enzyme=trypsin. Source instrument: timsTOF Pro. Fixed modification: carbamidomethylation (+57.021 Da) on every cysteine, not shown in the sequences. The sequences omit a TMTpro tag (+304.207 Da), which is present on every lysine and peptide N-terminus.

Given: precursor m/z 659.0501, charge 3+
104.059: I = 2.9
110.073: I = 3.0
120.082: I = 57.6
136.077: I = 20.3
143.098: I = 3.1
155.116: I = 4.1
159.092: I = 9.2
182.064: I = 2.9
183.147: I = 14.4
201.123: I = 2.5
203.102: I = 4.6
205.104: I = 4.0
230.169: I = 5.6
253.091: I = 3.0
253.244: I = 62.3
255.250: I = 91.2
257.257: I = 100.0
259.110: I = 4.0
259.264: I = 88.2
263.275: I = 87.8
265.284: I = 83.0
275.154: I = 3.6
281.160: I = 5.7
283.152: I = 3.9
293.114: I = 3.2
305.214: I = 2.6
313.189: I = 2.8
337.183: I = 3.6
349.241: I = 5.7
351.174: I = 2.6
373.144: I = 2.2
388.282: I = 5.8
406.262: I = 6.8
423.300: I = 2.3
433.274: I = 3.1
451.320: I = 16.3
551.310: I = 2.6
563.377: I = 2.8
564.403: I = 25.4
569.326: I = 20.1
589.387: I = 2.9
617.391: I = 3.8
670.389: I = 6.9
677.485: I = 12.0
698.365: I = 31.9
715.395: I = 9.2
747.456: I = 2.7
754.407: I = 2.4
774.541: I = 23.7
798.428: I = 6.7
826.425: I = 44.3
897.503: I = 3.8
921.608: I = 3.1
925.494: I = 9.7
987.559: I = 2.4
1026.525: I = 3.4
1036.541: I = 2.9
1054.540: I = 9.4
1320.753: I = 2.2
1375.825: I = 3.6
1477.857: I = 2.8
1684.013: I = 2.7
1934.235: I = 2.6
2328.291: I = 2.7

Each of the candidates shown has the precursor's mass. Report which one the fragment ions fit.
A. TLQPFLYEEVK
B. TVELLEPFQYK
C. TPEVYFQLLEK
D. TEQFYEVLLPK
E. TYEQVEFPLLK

Answer: E (TYEQVEFPLLK). How many b and y ions match? 2 for A, 3 for B, 2 for C, 3 for D and 11 for E.

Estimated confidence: secure, 99%
Peak labels: {"imm F": 120.082, "b(4)": 826.425, "b(3)": 698.365, "y(2)": 564.403, "y(4)": 774.541, "imm Y": 136.077, "b(2)": 569.326, "y(1)": 451.320, "y(3)": 677.485, "b(5)": 925.494, "b(6)": 1054.540, "b(1)": 406.262, "a(4)": 798.428, "a(5)": 897.503, "y(5)": 921.608, "b(2)-H2O": 551.310, "intact tag": 305.214}